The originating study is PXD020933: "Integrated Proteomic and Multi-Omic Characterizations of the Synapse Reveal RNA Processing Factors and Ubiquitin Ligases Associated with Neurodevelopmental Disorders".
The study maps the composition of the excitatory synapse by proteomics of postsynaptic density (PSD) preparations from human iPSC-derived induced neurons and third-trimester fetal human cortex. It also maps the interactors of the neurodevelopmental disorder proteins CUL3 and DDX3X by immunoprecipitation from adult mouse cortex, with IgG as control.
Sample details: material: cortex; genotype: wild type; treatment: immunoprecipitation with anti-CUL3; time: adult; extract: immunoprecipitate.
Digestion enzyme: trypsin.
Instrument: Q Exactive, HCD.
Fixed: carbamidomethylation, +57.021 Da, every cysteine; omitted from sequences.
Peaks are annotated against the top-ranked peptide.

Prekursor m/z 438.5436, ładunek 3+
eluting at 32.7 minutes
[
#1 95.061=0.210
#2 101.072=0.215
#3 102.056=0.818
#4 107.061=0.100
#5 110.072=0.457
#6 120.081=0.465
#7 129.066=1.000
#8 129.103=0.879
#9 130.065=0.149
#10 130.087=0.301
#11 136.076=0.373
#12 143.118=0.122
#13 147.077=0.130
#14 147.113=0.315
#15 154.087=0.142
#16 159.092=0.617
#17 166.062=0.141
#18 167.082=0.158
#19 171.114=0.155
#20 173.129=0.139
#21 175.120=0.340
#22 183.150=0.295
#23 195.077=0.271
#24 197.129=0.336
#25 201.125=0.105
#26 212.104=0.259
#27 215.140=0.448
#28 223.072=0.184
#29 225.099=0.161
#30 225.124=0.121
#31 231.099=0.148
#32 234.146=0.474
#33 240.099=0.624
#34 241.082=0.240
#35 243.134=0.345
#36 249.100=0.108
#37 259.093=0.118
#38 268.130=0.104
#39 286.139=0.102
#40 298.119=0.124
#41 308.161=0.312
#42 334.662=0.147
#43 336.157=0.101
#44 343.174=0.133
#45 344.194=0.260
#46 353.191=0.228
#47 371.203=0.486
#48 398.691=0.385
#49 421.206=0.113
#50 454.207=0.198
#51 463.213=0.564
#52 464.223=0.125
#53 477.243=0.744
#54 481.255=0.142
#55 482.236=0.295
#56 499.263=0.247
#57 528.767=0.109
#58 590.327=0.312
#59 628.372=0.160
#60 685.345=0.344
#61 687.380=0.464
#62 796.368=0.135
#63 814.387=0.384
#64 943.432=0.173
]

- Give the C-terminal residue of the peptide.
  Lysine, written K.

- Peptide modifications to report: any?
  No, there is none to report.

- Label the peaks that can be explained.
  y1+ +K	147.113
y2+ +S	234.146
y3+ +H	371.203
y4+ +Q	499.263
y5+ +W	685.345
y5++	343.174
y6+ +E	814.387
y8++ +LE	528.767
y1-H2O+	129.103
y1-NH3+	130.087
y3-H2O+	353.191
y4-H2O+	481.255
y4-NH3+	482.236
y5-NH3++	334.662
y6-H2O+	796.368
y6-H2O++	398.691
y7-H2O++	463.213
b2-H2O+	240.099
b2-NH3+	241.082
a1+	102.056
internal LE-CO	215.140
internal HS	225.099
internal LE-H2O	225.124
internal EE-CO	231.099
internal LE	243.134
internal EE	259.093
Q immonium	101.072
H immonium	110.072
W immonium	159.092

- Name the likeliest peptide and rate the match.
  #1 EQLEEWQHSK 99%